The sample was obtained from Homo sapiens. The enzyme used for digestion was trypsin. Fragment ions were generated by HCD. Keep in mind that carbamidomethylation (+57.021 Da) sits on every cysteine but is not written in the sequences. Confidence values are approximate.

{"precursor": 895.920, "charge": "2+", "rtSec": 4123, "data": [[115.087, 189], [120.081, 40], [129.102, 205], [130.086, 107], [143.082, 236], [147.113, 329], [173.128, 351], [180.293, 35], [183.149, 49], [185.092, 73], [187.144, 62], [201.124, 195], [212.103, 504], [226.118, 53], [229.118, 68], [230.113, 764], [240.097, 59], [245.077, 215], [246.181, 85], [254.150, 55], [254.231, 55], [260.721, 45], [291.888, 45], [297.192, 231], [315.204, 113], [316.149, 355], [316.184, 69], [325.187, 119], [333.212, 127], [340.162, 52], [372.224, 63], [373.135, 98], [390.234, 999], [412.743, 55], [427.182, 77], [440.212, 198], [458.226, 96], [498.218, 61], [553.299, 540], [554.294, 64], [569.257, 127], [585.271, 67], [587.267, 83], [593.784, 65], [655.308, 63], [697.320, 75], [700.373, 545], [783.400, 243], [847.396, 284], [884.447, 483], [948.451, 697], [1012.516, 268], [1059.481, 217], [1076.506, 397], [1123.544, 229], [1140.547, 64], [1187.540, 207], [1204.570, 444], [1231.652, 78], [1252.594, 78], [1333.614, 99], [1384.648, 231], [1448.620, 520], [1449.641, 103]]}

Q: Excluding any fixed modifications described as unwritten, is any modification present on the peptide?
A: Yes, namely oxidation on M10.

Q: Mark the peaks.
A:
* 115.087 = a2
* 120.081 = imm(F)
* 129.102 = y1-H2O
* 130.086 = y1-NH3
* 143.082 = b2
* 147.113 = y1
* 173.128 = int SL-CO
* 201.124 = int SL
* 212.103 = b3-H2O
* 229.118 = int LD
* 230.113 = b3
* 245.077 = int DE
* 246.181 = y2
* 315.204 = y3-H2O
* 316.149 = int SLD
* 316.184 = y3-NH3
* 325.187 = b4-H2O
* 333.212 = y3
* 372.224 = y4-H2O
* 373.135 = int DEQ
* 390.234 = y4
* 440.212 = b5-H2O
* 458.226 = b5
* 553.299 = y5
* 569.257 = b6-H2O
* 587.267 = b6
* 593.784 = y10-H2O++
* 697.320 = b7-H2O
* 700.373 = y6
* 783.400 = y7-CH4SO
* 847.396 = y7
* 884.447 = y8-CH4SO
* 948.451 = y8
* 1012.516 = y9-CH4SO
* 1059.481 = y9-NH3
* 1076.506 = y9
* 1187.540 = y10-NH3
* 1204.570 = y10
* 1333.614 = y11
* 1448.620 = y12

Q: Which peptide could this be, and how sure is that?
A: AASLDEQQTM[+15.9949]FYGSVK
Confidence in the match: confident, 99%

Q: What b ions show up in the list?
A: b2, b3, b5 and b6.

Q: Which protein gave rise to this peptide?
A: Vasoactive intestinal polypeptide receptor 1 (VIPR1, P32241), residues 128 to 143.